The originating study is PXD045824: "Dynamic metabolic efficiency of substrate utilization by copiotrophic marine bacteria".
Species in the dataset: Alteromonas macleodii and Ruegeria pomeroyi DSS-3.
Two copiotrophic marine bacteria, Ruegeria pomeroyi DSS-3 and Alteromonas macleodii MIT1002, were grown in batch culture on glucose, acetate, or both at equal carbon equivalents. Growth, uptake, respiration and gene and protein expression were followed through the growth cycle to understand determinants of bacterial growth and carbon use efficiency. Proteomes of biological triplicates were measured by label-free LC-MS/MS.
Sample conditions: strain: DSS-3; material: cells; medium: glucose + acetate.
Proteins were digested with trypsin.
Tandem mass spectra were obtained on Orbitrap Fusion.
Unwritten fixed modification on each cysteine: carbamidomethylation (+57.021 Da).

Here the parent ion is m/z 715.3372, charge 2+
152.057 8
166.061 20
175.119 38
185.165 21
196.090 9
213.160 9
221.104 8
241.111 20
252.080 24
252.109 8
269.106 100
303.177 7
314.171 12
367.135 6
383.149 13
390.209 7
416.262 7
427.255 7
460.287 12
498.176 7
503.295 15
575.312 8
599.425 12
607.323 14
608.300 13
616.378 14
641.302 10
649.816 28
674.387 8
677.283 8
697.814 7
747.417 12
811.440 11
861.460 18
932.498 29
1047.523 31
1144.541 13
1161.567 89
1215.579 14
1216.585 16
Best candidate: MHNDANMLSLGAR (moderate) / MHNDANMLSIGAR (very low)
Precursor neutral mass: 1428.660 Da
Labelled peaks (best match): y1+ 175.12, y3+ 303.18, y4+ 416.26, y5+ 503.30, y6+ 616.38, y7+ 747.42, y8+ 861.46, y9+ 932.50, y10+ 1047.52, y11+ 1161.57, y12++ 649.82, b2+ 269.11, b3+ 383.15, b4+ 498.18, y11-NH3+ 1144.54, y12-NH3++ 641.30, a2+ 241.11, int HN 252.11, int HND 367.14
Another precursor seems to contribute: VISGMEHVDAITR/2 at m/z 714.37, with b2+ 213.16, y4+ 460.29, y5+ 575.31, y6+ 674.39, y7+ 811.44, y11+ 1215.58